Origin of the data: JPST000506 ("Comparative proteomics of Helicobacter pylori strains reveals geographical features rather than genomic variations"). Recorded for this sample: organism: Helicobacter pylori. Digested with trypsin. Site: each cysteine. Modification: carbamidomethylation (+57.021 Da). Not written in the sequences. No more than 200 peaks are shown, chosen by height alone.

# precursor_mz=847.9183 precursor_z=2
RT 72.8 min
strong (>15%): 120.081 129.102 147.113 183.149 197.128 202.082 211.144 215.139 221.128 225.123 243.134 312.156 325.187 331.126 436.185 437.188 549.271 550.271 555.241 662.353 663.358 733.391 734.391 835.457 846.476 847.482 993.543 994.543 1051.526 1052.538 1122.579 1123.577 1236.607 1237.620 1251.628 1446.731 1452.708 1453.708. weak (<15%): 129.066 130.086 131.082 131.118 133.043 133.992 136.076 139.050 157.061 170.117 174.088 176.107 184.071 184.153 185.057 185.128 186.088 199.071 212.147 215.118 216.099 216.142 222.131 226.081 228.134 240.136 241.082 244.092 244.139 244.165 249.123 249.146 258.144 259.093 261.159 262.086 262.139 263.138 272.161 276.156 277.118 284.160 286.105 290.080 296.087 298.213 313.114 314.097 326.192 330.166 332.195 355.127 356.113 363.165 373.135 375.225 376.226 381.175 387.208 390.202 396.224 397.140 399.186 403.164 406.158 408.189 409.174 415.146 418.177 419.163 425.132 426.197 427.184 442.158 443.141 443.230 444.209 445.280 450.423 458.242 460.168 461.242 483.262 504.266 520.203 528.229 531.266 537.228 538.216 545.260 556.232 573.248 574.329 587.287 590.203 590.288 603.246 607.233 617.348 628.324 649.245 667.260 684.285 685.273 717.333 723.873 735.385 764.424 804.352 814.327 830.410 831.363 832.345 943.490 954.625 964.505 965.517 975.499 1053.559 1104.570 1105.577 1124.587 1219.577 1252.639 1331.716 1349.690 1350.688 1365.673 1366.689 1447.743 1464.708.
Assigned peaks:
120.081: imm F
129.102: y1-H2O
130.086: y1-NH3
133.043: imm C(cam)
147.113: y1
174.088: int(SN-CO)
184.071: int(SN-H2O)
185.128: int(LA)
202.082: int(SN)
215.139: a2
216.099: int(NE-CO)
216.142: a2 isotope
225.123: b2-H2O
226.081: int(NE-H2O)
241.082: int(EE-H2O)
243.134: b2
244.092: int(NE)
244.139: b2 isotope
249.123: int(EF-CO)
258.144: y2-H2O
259.093: int(EE)
261.159: int(FL)
262.086: int(CE-CO)
276.156: y2
277.118: int(EF)
290.080: int(CE)
298.213: int(LAL)
312.156: b3-H2O
313.114: int(SNE-H2O)
330.166: b3
331.126: int(SNE)
332.195: int(FLA)
355.127: int(NEE-H2O)
373.135: int(NEE)
387.208: int(LLC)
390.202: int(EFL)
403.164: int(LCE)
406.158: int(EEF)
418.177: y3-H2O
419.163: y3-NH3
426.197: b4-H2O
427.184: b4-NH3
436.185: y3
437.188: y3 isotope
444.209: b4
445.280: int(FLAL)
458.242: int(ALLC)
460.168: int(SNEE)
461.242: int(EFLA)
520.203: int(NEEF)
531.266: y4-H2O
545.260: a5
549.271: y4
550.271: y4 isotope
555.241: b5-H2O
573.248: b5
662.353: y5
663.358: y5 isotope
684.285: b6-H2O
685.273: b6-NH3
733.391: y6
734.391: y6 isotope
735.385: y6 2nd isotope
993.543: y8
994.543: y8 isotope
1104.570: y9-H2O
1122.579: y9
1123.577: y9 isotope
1124.587: y9 2nd isotope
1251.628: y10
1252.639: y10 isotope
1365.673: y11
1366.689: y11 isotope
1452.708: y12
1453.708: y12 isotope
Likeliest peptide: ELSNEEFLALLCEK
Estimated probability: 99%
Matched intensity: 59%; Cleavages seen: 11 of 13; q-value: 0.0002; Protein match: Glucose-6-phosphate 1-dehydrogenase (zwf, Q9ZKB2); Location: 46-59; Species: Helicobacter pylori